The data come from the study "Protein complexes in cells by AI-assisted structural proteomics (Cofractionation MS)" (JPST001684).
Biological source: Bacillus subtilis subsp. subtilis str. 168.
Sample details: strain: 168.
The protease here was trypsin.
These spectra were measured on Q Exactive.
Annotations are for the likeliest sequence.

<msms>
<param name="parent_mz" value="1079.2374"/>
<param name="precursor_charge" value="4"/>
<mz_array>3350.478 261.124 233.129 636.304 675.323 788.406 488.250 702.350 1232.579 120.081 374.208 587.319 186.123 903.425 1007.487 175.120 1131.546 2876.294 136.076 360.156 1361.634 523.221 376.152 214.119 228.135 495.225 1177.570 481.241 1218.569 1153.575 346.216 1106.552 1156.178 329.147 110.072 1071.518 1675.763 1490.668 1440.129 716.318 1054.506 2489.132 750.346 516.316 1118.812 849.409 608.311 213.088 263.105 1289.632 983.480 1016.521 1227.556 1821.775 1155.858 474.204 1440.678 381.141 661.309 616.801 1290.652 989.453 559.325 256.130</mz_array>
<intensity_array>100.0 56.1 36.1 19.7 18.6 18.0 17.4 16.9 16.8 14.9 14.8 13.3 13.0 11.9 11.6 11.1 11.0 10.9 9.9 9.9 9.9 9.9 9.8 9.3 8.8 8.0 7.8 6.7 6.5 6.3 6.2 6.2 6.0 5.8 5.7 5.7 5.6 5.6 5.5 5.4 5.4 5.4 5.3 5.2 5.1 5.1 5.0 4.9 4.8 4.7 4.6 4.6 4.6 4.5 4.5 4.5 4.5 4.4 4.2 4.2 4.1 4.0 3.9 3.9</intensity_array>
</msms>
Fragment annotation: y(1) +R (175.120), y(3) +YE(+14.02) (481.241), y(5) +GH (675.323), y(6) +L (788.406), y(7) +D (903.425), y(8) +L (1016.521), y(9) +D (1131.546), y(10) +T (1232.579), y(10)++ (616.801), y(11) +E (1361.634), y(22) (2489.132), y(30) (3350.478), y(30)++ (1675.763), y(31)+++ +D (1155.858), y(35)++++ (989.453), b(2) +FD (263.105), b(3) +P (360.156), b(4) +Y (523.221), b(5) +I (636.304), b(6) +N (750.346), b(7) +V (849.409), a(4) (495.225), a(5) (608.311), int. NV-CO (186.123), int. DP (213.088), int. NV (214.119), int. IN (228.135), int. PY-CO (233.129), int. PGT (256.130), int. PY (261.124), int. NVD (329.147), int. VFV (346.216), int. PYI (374.208), int. DPY (376.152), int. PGTMS (474.204), int. PYIN (488.250), int. PYINV (587.319), int. PYINVD (702.350), immonium H (110.072), immonium F (120.081), immonium Y (136.076)
Candidate: FDPYINVDPGTMSPYQHGEVFVTDDGAETDLDLGHYE(+14.02)R
Certainty: low
Neutral mass: 4312.920 Da